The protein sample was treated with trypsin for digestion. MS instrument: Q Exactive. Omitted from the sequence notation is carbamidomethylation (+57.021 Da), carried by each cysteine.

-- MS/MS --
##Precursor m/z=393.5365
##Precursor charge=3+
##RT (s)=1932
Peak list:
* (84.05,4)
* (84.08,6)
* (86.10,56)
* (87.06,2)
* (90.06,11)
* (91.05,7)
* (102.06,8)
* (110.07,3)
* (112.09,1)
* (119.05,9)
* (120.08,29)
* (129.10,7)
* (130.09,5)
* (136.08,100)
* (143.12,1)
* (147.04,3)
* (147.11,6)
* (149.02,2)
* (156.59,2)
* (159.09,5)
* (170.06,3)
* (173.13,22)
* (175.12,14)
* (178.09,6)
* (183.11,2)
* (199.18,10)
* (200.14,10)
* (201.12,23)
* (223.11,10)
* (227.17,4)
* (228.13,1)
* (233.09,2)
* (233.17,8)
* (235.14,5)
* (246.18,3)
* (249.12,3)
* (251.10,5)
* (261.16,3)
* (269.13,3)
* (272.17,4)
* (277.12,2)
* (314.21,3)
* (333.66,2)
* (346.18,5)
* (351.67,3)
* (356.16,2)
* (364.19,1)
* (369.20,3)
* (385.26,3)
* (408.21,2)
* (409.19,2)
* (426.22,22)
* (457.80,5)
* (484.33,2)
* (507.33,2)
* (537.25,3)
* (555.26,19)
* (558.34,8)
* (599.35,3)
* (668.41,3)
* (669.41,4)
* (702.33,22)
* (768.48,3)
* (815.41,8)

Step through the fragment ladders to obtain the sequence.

A neutral mass of 1177.588 Da follows from the precursor at m/z 393.5365 with charge 3+.

y series (read from the C-terminus; start 19.018, water plus a proton):
y1 175.12: +156.10 = R
y3 369.20: +194.08 = possibly G + H (order not shown)
y4 426.22: +57.02 = G
y5 555.26: +129.04 = E
y6 702.33: +147.07 = F
y7 815.41: +113.08 = L/I
Subtract the last y ion from the whole peptide (MH+): 363.18 = an open gap

Take a proton (1.007) as the start and read the b series from the N-terminus:
b2 251.10: +250.09 = possibly S + Y (order not shown)
b3 364.19: +113.09 = L/I

Result: [250.09]LLFEG[194.08]R, incomplete where a mass is shown. Read L as L or I.

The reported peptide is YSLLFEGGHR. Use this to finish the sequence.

The gap of 250.09 is YS, calculated 250.095.
The gap of 194.08 is GH, calculated 194.080.
Calculated mass 1177.588 Da; observed 1177.588 Da.

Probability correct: 0.99
Peaks accounted for:
ion	m/z
E-H2O immonium	84.05
L/I immonium	86.10
E immonium	102.06
H immonium	110.07
R-NH3 immonium	112.09
F immonium	120.08
Y immonium	136.08
y2 2+	156.59
internal SL-CO	173.13
y1	175.12
internal SL-H2O	183.11
internal LL-CO	199.18
internal SL	201.12
a2	223.11
internal LL	227.17
b2-H2O	233.09
internal LF-CO	233.17
internal FE-CO	249.12
b2	251.10
internal LF	261.16
y5-H2O 2+	269.13
internal FE	277.12
internal SLL	314.21
b3-H2O	346.18
y6 2+	351.67
b3	364.19
y3	369.20
y7 2+	408.21
y4-NH3	409.19
y4	426.22
y5-H2O	537.25
y5	555.26
y6	702.33
y7	815.41